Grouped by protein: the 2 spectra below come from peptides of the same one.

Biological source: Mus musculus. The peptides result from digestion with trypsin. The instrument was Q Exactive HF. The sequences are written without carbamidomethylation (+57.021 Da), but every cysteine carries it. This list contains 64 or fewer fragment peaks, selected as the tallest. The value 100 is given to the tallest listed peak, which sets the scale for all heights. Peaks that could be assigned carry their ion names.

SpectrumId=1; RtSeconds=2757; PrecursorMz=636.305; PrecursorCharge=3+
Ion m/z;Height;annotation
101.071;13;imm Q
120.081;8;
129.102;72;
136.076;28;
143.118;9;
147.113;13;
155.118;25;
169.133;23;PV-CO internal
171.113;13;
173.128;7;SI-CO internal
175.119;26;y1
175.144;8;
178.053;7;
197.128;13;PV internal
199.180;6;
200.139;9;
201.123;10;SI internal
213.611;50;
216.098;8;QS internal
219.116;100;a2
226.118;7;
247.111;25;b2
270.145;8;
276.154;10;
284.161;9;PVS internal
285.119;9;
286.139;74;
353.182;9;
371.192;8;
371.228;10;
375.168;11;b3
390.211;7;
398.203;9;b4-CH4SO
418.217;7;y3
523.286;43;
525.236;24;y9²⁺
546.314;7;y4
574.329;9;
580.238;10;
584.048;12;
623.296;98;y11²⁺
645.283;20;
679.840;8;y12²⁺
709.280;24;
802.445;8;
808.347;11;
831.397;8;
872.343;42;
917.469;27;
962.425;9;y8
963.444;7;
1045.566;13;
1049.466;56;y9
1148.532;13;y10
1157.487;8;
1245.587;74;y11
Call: M[+15.9949]VQSSIPVSGEDDKWGR
Match confidence: confident, 99%

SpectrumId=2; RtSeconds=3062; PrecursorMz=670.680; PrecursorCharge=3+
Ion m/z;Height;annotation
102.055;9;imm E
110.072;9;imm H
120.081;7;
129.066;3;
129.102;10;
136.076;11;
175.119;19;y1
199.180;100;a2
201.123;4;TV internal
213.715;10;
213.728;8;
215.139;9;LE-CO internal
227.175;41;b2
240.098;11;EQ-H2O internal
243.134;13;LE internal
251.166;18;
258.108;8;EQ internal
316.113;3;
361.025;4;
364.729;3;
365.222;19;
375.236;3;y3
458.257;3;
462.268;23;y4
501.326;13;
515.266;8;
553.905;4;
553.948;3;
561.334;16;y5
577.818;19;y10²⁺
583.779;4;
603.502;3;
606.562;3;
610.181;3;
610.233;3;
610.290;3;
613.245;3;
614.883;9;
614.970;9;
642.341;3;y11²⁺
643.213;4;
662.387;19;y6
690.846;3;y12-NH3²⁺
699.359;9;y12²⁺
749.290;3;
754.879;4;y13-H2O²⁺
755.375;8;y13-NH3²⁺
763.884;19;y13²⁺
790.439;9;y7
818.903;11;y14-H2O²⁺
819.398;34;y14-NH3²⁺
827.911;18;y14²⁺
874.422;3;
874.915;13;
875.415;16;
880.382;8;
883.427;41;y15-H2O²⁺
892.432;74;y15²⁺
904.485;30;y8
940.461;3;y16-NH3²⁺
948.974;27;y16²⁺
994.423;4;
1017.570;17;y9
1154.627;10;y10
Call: ILEQENEHLNQTVSSLR
Match confidence: confident, 99%

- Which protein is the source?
  Girdin (Ccdc88a, Q5SNZ0).